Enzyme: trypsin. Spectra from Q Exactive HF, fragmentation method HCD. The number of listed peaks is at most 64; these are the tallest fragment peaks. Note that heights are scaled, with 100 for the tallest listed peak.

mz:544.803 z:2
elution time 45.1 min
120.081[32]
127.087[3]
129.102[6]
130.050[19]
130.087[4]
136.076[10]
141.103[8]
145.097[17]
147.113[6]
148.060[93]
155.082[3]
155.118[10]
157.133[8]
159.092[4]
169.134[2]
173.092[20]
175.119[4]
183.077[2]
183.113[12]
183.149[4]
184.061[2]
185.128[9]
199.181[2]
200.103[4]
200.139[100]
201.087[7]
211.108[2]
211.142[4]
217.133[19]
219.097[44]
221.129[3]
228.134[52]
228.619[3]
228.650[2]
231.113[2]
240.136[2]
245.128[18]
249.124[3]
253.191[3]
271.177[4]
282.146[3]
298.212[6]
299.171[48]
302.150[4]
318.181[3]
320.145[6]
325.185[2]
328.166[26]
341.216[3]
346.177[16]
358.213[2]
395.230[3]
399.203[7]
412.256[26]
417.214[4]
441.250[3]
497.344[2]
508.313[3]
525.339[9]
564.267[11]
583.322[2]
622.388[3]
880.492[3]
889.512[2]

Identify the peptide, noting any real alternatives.
NIALLPFTAE (very high)

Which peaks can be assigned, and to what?
120.081  immonium F
130.050  y1-H2O
145.097  int. TA-CO
148.060  y1
155.082  int. TA-H2O
157.133  int. IA-CO
173.092  int. TA
183.149  int. LP-CO
185.128  int. IA
200.139  a2
201.087  y2-H2O
211.108  b2-NH3
211.142  int. LP
217.133  int. PF-CO
219.097  y2
221.129  int. FT-CO
228.134  b2
231.113  int. FT-H2O
245.128  int. PF
249.124  int. FT
271.177  a3
282.146  b3-NH3
298.212  int. IAL
299.171  b3
320.145  y3
328.166  int. PFT-H2O
346.177  int. PFT
358.213  int. LPF
395.230  b4-NH3
412.256  b4
417.214  int. PFTA
497.344  a5
508.313  b5-NH3
525.339  b5
564.267  y5
622.388  b6

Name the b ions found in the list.
b2, b3, b4, b5 and b6.